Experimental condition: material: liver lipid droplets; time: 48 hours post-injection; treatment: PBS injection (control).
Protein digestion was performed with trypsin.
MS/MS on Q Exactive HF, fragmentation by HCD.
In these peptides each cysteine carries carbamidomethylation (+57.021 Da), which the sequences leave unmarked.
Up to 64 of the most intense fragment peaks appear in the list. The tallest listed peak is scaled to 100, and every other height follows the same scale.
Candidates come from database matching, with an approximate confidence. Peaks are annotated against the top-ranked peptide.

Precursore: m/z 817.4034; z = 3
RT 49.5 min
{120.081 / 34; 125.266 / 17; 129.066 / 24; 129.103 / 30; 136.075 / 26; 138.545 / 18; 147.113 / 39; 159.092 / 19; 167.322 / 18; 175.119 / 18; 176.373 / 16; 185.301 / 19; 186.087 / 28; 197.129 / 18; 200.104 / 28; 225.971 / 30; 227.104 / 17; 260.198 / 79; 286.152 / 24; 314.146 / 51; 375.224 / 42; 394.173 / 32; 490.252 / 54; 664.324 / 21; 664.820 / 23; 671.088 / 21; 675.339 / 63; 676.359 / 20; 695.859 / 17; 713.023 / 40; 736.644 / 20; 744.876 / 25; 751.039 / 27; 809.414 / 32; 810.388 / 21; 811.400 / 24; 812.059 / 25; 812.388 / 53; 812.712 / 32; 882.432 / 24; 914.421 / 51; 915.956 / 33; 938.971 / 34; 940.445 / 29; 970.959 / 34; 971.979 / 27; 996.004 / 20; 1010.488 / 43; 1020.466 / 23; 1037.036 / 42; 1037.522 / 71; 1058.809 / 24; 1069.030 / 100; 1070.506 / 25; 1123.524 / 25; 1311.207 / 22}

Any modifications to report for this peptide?
Modified: yes (oxidation on M10 and deamidation on N19).

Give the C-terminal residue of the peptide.
Lysine, K.

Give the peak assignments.
y1 at 147.113 | y2 at 260.198 | y3 at 375.224 | y4 at 490.252 | y8 at 1010.488 | y11++ at 675.339 | y15++ at 914.421 | y16++ at 970.959 | y18++ at 1069.030 | y19+++ at 751.039 | b2 at 129.066 | b3 at 200.104 | b4 at 314.146 | b13++ at 664.324 | y1-H2O at 129.103 | y15-CH4SO++ at 882.432 | y16-CH4SO++ at 938.971 | y18-CH4SO++ at 1037.036 | b5-NH3 at 394.173 | b11-CH4SO at 1037.522 | b18-H2O++ at 971.979 | a4 at 286.152 | prec-H2O+++ at 811.400 | int(AN) at 186.087 | int(PV) at 197.129 | int(PE) at 227.104 | F immonium at 120.081 | b13++ 13C at 664.820

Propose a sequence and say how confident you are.
AGANPVIGHM(ox)HPEIFEIMN(deam)DIK
Match confidence: 98%